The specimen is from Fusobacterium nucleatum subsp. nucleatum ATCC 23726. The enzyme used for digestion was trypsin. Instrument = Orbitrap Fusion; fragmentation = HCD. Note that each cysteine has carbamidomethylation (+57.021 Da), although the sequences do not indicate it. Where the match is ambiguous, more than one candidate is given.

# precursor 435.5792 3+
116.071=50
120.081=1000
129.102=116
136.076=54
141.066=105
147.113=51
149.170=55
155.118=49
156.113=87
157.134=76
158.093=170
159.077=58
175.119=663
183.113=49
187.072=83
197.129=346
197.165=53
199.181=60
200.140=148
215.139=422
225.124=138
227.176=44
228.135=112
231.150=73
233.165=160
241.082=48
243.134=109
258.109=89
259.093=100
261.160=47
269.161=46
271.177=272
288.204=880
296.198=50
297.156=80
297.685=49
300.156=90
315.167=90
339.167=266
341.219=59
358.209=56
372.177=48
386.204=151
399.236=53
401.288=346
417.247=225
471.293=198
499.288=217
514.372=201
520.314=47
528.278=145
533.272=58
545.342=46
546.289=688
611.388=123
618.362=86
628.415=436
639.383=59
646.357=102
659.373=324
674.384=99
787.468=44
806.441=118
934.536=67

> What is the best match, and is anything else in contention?
KADAIFIEELR
How sure: 0.99

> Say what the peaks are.
120.08 imm(F), 158.09 y1-NH3, 159.08 int(AD-CO), 175.12 y1, 183.11 b2-NH3, 187.07 int(AD), 200.14 b2, 215.14 int(IE-CO), 225.12 int(IE-H2O), 233.17 int(IF-CO), 241.08 int(EE-H2O), 243.13 int(IE), 258.11 int(ADA), 259.09 int(EE), 261.16 int(IF), 271.18 y2-NH3, 288.20 y2, 297.16 b3-H2O, 300.16 int(DAI), 315.17 b3, 358.21 a4, 372.18 int(IEE), 386.20 b4, 399.24 y3-H2O, 417.25 y3, 471.29 a5, 499.29 b5, 528.28 y4-H2O, 546.29 y4, 618.36 a6, 646.36 b6, 659.37 y5, 806.44 y6